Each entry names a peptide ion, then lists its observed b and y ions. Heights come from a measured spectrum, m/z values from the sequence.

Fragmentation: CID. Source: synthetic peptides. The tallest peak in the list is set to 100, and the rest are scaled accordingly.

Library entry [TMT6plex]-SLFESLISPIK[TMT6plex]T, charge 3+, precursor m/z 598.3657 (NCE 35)
239.17(1) <y2(2+)>
344.23(57) <y4(2+)>
387.75(56) <y5(2+)>
430.29(3) <b2>
444.29(9) <y6(2+)>
477.32(22) <y2>
500.83(2) <y7(2+)>
544.35(17) <y8(2+)>
577.35(98) <b3>
590.41(48) <y3>
687.46(100) <y4>
706.40(2) <b4>
774.49(60) <y5>
793.43(10) <b5>
837.52(17) <b11(2+)>
887.58(8) <y6>
906.51(36) <b6>
1019.60(26) <b7>
1106.63(19) <b8>

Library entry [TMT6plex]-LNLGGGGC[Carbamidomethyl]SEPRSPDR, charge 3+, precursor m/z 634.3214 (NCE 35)
315.67(3) <y5(2+)>
343.25(5) <b1>
364.20(50) <y6(2+)>
387.20(4) <y3>
457.30(10) <b2>
472.23(3) <y8(2+)>
474.23(7) <y4>
552.25(2) <y9(2+)>
570.38(12) <b3>
580.76(8) <y10(2+)>
609.27(6) <y11(2+)>
627.40(8) <b4>
666.29(11) <y13(2+)>
684.42(5) <b5>
714.37(11) <b12(2+)>
722.83(5) <y14(2+)>
727.38(3) <y6>
741.45(5) <b6>
757.88(5) <b13(2+)>
779.85(24) <y15(2+)>
798.47(7) <b7>
806.41(1) <b14(2+)>
856.43(2) <y7>
863.92(100) <b15(2+)>
958.50(2) <b8>
1045.53(2) <b9>
1174.57(26) <b10>

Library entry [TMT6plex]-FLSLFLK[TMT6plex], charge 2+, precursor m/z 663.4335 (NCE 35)
375.26(1) <y4(2+)>
376.28(62) <y1>
377.24(69) <b1>
489.36(63) <y2>
490.32(64) <b2>
577.35(69) <b3>
636.43(95) <y3>
690.44(51) <b4>
749.51(56) <y4>
836.54(100) <y5>
837.51(67) <b5>
949.63(89) <y6>
950.59(51) <b6>

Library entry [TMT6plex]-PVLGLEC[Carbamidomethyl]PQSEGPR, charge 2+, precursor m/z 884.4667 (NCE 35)
329.19(24) <y3>
426.29(45) <b2>
458.24(6) <y4>
539.38(42) <b3>
545.27(3) <y5>
586.77(6) <y10(2+)>
596.40(30) <b4>
615.28(3) <y11(2+)>
673.33(6) <y6>
709.48(30) <b5>
770.38(36) <y7>
838.52(64) <b6>
930.41(48) <y8>
998.55(33) <b7>
1059.45(33) <y9>
1172.54(18) <y10>
1223.67(12) <b9>
1229.56(100) <y11>
1310.70(15) <b10>
1342.64(45) <y12>
1439.74(30) <b11>
1441.71(9) <y13>
1496.76(6) <b12>
1593.81(21) <b13>

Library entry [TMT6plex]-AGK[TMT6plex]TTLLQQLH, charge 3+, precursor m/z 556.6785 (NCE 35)
269.16(3) <y2>
459.29(4) <b5(2+)>
515.84(15) <b6(2+)>
572.38(12) <b7(2+)>
636.41(19) <b8(2+)>
638.36(1) <y5>
700.44(100) <b9(2+)>
756.98(85) <b10(2+)>

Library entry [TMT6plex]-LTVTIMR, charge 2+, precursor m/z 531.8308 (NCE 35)
175.12(37) <y1>
306.16(5) <y2>
343.25(33) <b1>
360.71(2) <y6(2+)>
419.24(5) <y3>
444.30(36) <b2>
520.29(20) <y4>
543.37(24) <b3>
619.36(20) <y5>
644.42(69) <b4>
720.41(100) <y6>
757.50(89) <b5>
888.54(58) <b6>

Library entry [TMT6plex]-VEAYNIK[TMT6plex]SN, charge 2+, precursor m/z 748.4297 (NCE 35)
329.24(24) <b1>
458.28(48) <b2>
529.32(28) <b3>
577.35(24) <y3>
638.89(100) <b7(2+)>
682.40(76) <b8(2+)>
690.43(20) <y4>
692.38(28) <b4>
804.48(20) <y5>
806.42(24) <b5>
919.51(24) <b6>
967.54(20) <y6>
1038.58(32) <y7>
1167.62(32) <y8>

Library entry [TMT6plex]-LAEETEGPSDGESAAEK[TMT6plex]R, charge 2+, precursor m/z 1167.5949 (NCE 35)
343.25(2) <b1>
414.29(4) <b2>
532.38(15) <y2>
543.33(11) <b3>
661.42(2) <y3>
672.38(15) <b4>
716.87(3) <y12(2+)>
732.46(3) <y4>
773.42(10) <b5>
803.49(3) <y5>
831.91(3) <y14(2+)>
890.53(15) <y6>
896.43(5) <y15(2+)>
902.47(35) <b6>
959.49(12) <b7>
960.95(6) <y16(2+)>
996.47(4) <y17(2+)>
1019.57(2) <y7>
1056.54(1) <b8>
1076.59(100) <y8>
1080.54(10) <b17(2+)>
1143.57(5) <b9>
1191.62(2) <y9>
1258.60(72) <b10>
1278.65(2) <y10>
1315.62(1) <b11>
1375.70(7) <y11>
1432.72(28) <y12>
1444.66(8) <b12>
1531.70(1) <b13>
1561.77(3) <y13>
1602.73(2) <b14>
1662.81(7) <y14>
1673.77(1) <b15>
1791.86(3) <y15>
1802.81(7) <b16>
1920.90(2) <y16>
1991.94(2) <y17>

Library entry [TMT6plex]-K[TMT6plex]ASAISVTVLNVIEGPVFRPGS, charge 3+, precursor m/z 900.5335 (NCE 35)
260.12(2) <y3>
408.72(1) <y8(2+)>
416.23(10) <y4>
465.31(3) <b5(2+)>
508.83(4) <b6(2+)>
558.36(7) <b7(2+)>
563.29(11) <y5>
587.43(2) <b1>
608.89(15) <b8(2+)>
636.34(2) <y12(2+)>
658.47(19) <b2>
662.36(2) <y6>
714.96(24) <b10(2+)>
742.42(2) <y14(2+)>
745.50(3) <b3>
759.41(26) <y7>
771.98(53) <b11(2+)>
792.94(1) <y15(2+)>
816.53(61) <b4>
821.52(100) <b12(2+)>
842.48(2) <y16(2+)>
878.06(44) <b13(2+)>
885.99(2) <y17(2+)>
929.62(4) <b5>
942.53(99) <y18(2+)>
945.48(28) <y9>
971.09(46) <b15(2+)>
1016.65(2) <b6>
1058.56(32) <y10>
1069.15(38) <b17(2+)>
1115.72(3) <b7>
1142.69(46) <b18(2+)>
1157.63(7) <y11>
1216.77(2) <b8>
1220.74(56) <b19(2+)>
1271.67(14) <y12>
1297.78(1) <b21(2+)>
1315.83(3) <b9>
1384.76(6) <y13>
1428.92(3) <b10>
1483.83(2) <y14>
1584.87(1) <y15>

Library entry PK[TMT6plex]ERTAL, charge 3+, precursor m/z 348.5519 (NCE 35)
132.10(8) <y1>
203.14(1) <y2>
228.16(6) <b2(2+)>
230.65(10) <y4(2+)>
292.68(6) <b3(2+)>
295.17(12) <y5(2+)>
304.19(32) <y3>
370.73(6) <b4(2+)>
421.26(8) <b5(2+)>
455.32(2) <b2>
456.78(100) <b6(2+)>
460.29(4) <y4>
473.80(34) <y6(2+)>
584.36(1) <b3>
589.33(19) <y5>